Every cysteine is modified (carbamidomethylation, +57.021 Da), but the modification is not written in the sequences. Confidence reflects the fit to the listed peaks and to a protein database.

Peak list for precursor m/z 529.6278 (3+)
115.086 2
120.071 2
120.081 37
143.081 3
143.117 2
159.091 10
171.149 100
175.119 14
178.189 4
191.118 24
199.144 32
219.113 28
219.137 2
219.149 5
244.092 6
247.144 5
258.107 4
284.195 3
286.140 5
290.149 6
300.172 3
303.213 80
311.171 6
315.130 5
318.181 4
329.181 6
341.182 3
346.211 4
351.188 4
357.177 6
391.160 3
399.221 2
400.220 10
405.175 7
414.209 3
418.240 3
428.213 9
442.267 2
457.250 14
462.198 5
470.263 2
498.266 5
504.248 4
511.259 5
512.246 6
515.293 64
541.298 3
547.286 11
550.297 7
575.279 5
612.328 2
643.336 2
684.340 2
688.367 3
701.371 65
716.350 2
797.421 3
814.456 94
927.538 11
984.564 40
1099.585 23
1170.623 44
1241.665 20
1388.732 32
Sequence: VVFAADGILWPDKR
Confidence: 0.99
PTMs: none
Elemental formula: C75H115N19O19
Theoretical neutral mass: 1585.8617 Da
Mass error: -0.1 ppm
Bond coverage: 12 of 13
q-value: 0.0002
Residues whose order the peaks leave open: none
Explained peaks:
a2+	171.149
y6+	814.456
y2+	303.213
y5+	701.371
y4+	515.293
y10+	1170.623
y8+	984.564
immonium F	120.081
y12+	1388.732
b2+	199.144
int. FA	219.113
int. FA-CO	191.118
y9+	1099.585
y11+	1241.665
y1+	175.119
y7+	927.538
immonium W	159.091
int. FAAD	405.175
y9++	550.297
int. FAA	290.149
int. LWPD	512.246
int. ADG	244.092
int. ADGI	357.177
y4-NH3+	498.266
int. DGI	286.140
int. VF	247.144
int. VF-CO	219.149
int. AADG	315.130
int. AAD	258.107
int. VFA	318.181
y5++	351.188
b3+	346.211
int. LW	300.172
int. GIL	284.195
y6-NH3+	797.421
int. PDK	341.182
y3+	418.240
int. AA	143.081
y6-NH3++	399.221
y11-H2O++	612.328
int. AA-CO	115.086
y5-NH3+	684.340

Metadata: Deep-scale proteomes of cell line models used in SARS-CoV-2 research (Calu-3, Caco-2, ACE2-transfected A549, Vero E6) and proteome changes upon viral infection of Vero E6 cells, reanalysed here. Cleaved with trypsin. Mass spectrometer used: Orbitrap Fusion Lumos.